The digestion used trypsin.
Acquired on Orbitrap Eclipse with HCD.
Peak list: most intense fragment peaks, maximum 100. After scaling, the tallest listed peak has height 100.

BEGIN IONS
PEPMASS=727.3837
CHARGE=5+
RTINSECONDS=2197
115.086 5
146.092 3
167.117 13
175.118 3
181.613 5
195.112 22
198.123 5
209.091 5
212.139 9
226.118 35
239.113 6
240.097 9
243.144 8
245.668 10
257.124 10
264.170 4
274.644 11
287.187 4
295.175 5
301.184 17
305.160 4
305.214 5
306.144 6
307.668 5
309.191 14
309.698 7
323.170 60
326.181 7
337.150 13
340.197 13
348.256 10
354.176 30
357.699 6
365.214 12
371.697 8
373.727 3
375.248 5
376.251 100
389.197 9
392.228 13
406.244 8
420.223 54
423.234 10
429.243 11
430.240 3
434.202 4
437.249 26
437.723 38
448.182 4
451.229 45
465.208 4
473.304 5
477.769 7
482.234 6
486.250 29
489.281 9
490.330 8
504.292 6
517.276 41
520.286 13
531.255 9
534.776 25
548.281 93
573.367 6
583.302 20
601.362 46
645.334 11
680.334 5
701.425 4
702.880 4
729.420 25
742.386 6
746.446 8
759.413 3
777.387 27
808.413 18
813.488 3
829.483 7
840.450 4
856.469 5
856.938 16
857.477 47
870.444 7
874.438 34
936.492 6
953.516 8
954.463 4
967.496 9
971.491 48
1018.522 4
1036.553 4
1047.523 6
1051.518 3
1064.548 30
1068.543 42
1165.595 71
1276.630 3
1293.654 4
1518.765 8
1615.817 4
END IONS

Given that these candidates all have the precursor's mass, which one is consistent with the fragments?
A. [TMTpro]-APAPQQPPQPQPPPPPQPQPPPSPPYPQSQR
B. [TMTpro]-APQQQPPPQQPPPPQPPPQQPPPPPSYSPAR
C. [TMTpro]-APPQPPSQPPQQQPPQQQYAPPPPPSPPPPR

Candidate B. Counting the matched b and y ions gives 3 for A, 23 for B and 3 for C.

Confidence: 98%
Peaks accounted for: 175.12: y1+, 430.24: y4+, 680.33: y6+, 777.39: y7+, 389.20: y7++, 874.44: y8+, 437.72: y8++, 971.49: y9+, 486.25: y9++, 1068.54: y10+, 534.78: y10++, 1165.60: y11+, 583.30: y11++, 1293.65: y12+, 1518.77: y14+, 1615.82: y15+, 808.41: y15++, 856.94: y16++, 376.25: b1+, 473.30: b2+, 601.36: b3+, 729.42: b4+, 857.48: b5+, 326.18: y3-NH3+, 954.46: y9-NH3+, 1051.52: y10-NH3+, 1276.63: y12-NH3+, 840.45: b5-NH3+, 348.26: a1+, 573.37: a3+, 701.43: a4+, 829.48: a5+, 167.12: internal PP-CO, 195.11: internal PP, 198.12: internal PQ-CO, 226.12: internal PQ, 257.12: internal QQ, 323.17: internal QPP, 354.18: internal PQQ, 420.22: internal QPPP, 451.23: internal QQPP, 482.23: internal PQQQ, 517.28: internal PPPPQ, 548.28: internal PPPQQ, 645.33: internal PPPQQP, 305.21: cleaved tag